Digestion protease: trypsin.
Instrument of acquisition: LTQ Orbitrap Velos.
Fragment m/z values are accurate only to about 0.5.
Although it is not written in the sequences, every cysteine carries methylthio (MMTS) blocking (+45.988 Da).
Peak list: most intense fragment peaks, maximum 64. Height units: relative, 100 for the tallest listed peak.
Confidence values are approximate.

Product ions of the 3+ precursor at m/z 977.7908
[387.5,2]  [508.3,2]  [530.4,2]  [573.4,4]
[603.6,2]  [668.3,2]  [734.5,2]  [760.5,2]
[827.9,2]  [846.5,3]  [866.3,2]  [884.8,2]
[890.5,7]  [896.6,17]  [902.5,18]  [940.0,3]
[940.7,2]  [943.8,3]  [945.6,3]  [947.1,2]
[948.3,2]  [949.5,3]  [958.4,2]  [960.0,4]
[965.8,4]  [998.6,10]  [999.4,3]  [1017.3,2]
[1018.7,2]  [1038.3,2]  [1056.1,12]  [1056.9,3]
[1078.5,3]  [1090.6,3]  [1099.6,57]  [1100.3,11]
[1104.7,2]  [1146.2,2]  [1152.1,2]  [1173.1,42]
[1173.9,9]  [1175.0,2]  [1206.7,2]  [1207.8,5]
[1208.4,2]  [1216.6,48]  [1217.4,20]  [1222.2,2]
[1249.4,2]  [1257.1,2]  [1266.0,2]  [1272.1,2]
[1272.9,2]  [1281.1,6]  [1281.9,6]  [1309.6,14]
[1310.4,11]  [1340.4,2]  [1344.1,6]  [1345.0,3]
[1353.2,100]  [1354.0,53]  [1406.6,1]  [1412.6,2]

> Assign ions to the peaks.
* 573.4 = y5
* 949.5 = y8 +FND
* 1078.5 = y9 +E
* 1206.7 = y10 +K
* 760.5 = y13++ +AIE
* 890.5 = y15++ +ME
* 998.6 = y17++ +TD
* 1056.1 = y18++ +D
* 1099.6 = y19++ +S
* 1173.1 = y20++ +F
* 1216.6 = y21++ +S
* 1281.1 = y22++ +E
* 1309.6 = y23++ +G
* 1353.2 = y24++ +S
* 902.5 = y24+++
* 1412.6 = b13
* 1090.6 = y19-H2O++
* 1272.1 = y22-H2O++
* 1344.1 = y24-H2O++
* 896.6 = y24-H2O+++

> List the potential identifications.
LISGESFSDTDMEAIEKEFNDLVGER
Est. probability: 0.99
Alternative assignments: -

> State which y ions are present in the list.
y5, y8, y9, y10, y13, y15, y17, y18, y19, y20, y21, y22, y23 and y24.

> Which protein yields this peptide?
Charged multivesicular body protein 6 (BEMITA_LOCUS1310, A0A9N9ZXQ5), residues 144 to 169.

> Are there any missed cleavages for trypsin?
Uncut after K17; total 1.